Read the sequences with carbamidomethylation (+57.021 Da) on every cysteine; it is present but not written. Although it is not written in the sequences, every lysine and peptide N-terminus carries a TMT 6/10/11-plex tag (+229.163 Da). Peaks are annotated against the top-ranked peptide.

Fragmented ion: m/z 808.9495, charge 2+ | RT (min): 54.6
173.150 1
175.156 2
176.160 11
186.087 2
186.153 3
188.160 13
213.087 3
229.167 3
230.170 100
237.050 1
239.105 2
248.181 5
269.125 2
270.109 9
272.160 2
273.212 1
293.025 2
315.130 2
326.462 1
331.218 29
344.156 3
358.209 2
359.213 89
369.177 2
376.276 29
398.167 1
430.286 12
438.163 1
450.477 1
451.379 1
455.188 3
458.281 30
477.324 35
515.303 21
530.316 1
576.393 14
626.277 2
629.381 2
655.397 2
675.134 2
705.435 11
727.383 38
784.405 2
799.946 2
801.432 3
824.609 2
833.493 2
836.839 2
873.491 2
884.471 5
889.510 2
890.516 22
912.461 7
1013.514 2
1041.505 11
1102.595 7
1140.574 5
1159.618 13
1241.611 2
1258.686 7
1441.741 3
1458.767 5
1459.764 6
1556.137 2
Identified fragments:
y1 +K 376.276
y2 +T 477.324
y3 +V 576.393
y4 +E 705.435
y5 +Q 833.493
y6 +G 890.516
y8 +PD 1102.595
y9 +G 1159.618
y10 +V 1258.686
b1 +E 359.213
b2 +V 458.281
b3 +G 515.303
b5 +PD 727.383
b6 +G 784.405
b7 +Q 912.461
b8 +E 1041.505
b9 +V 1140.574
b10 +T 1241.611
y6-NH3 873.491
a1 331.218
a2 430.286
a7 884.471
a8 1013.514
precursor-H2O++ 799.946
internal GQ 186.087
internal PD 213.087
internal GPD 270.109
internal GQE 315.130
internal VGPD 369.177
internal PDGQ 398.167
internal PDGQEV 626.277
cleaved tag 230.170
Leading candidate: EVGPDGQEVTK
Chance of being right: 99%
Modifications: only the fixed ones; Mass error: +1.3 ppm; Explained intensity: 85%; Cleavages seen: 9 of 10; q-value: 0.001; Observed mass: 1615.884 Da; Order not fixed by the main ion series: P4-D5

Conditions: Digestion: trypsin. Instrument: Q Exactive, HCD.